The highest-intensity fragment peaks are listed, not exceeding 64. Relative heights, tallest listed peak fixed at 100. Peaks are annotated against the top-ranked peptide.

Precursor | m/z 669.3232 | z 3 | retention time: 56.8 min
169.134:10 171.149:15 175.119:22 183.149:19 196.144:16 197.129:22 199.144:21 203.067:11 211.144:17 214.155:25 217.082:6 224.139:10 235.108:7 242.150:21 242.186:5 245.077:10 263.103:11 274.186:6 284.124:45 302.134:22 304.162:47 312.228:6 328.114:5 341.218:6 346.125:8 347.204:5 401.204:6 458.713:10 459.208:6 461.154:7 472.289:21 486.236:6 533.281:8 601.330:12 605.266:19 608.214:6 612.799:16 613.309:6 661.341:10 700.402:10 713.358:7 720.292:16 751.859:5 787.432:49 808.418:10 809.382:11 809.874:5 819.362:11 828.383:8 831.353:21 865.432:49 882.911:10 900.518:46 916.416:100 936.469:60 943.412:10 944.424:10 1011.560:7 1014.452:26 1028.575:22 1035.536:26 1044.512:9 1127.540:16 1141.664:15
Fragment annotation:
- 175.119: y1
- 214.155: a2
- 224.139: b2-H2O
- 242.150: b2
- 304.162: y2
- 328.114: int. DET-H2O
- 346.125: int. DET
- 458.713: y7++
- 459.208: int. ETDL
- 461.154: int. DETD
- 486.236: b4-H2O
- 605.266: y4
- 720.292: y5
- 751.859: y12++
- 809.382: y13++
- 819.362: y6
- 831.353: b7-H2O
- 882.911: y14++
- 916.416: y7
- 1044.512: y8
Call: QIFDETDLKPVDWDER
Probability: 99%
Modified residues: none; Theoretical neutral mass: 2004.9429 Da; Matched intensity: 34%; Bonds covered: 10 of 15; Measured neutral mass: 2004.948 Da; Order taken from the database: Q1-I2, E5-L8, W13-D14
Probable co-eluting peptide: DSVVAGFQWATR (2+, m/z 668.84): b2 203.067, b3 302.134, y3 347.204, b4 401.204, y4 533.281, y5 661.341, y7 865.432, y8 936.469, y9 1035.536

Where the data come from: Proteins were digested with trypsin. Ion dissociation was performed by HCD.